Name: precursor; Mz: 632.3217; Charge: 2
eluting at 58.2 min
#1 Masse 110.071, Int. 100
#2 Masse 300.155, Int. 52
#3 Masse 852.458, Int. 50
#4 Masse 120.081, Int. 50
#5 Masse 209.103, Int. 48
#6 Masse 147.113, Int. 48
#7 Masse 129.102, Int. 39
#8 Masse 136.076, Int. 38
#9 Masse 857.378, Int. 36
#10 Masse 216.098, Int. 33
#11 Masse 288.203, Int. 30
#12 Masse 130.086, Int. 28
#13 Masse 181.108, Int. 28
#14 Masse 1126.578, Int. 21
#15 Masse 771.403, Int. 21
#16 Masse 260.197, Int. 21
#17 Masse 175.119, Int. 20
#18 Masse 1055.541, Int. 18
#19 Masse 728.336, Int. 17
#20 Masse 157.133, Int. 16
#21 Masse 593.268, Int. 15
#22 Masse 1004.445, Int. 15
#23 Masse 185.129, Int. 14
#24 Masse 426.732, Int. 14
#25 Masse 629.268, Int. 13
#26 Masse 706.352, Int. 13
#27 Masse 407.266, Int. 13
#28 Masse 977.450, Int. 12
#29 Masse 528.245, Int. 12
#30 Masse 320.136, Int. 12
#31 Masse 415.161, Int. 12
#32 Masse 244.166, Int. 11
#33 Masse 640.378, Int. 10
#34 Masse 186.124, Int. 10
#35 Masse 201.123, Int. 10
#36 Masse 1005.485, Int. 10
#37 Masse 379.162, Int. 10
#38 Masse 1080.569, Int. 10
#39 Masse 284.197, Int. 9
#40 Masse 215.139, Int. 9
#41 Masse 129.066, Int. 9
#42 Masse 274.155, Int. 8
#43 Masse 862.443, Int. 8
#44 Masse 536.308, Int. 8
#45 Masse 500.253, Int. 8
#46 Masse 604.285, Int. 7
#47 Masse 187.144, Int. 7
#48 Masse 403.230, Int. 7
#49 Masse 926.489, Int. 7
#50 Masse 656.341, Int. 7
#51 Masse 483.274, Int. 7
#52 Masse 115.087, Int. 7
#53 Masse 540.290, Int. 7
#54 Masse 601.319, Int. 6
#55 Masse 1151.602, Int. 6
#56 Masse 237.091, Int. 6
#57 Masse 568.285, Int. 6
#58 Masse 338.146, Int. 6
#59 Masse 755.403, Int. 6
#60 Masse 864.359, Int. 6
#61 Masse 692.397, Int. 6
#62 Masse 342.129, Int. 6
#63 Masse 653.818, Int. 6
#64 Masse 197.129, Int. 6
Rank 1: HAESFGVEFLK
Reliability: 0.99
Mods: none; Monoisotopic mass: 1262.6295 Da; Precursor mass error: -0.5 ppm; Matched intensity: 47%; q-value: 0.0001; Residues the ladder does not order: S4-F5
Matched peaks: 110.071 is immonium H; 120.081 is immonium F; 129.102 is y1-H2O; 130.086 is y1-NH3; 147.113 is y1; 181.108 is a2; 209.103 is b2; 260.197 is y2; 320.136 is b3-H2O; 338.146 is b3; 407.266 is y3; 536.308 is y4; 629.268 is b6; 692.397 is y6; 728.336 is b7; 857.378 is b8; 1004.445 is b9; 1055.541 is y9; 1126.578 is y10

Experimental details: The sample was digested using trypsin. Recorded with HCD fragmentation (instrument: Orbitrap Exploris 480).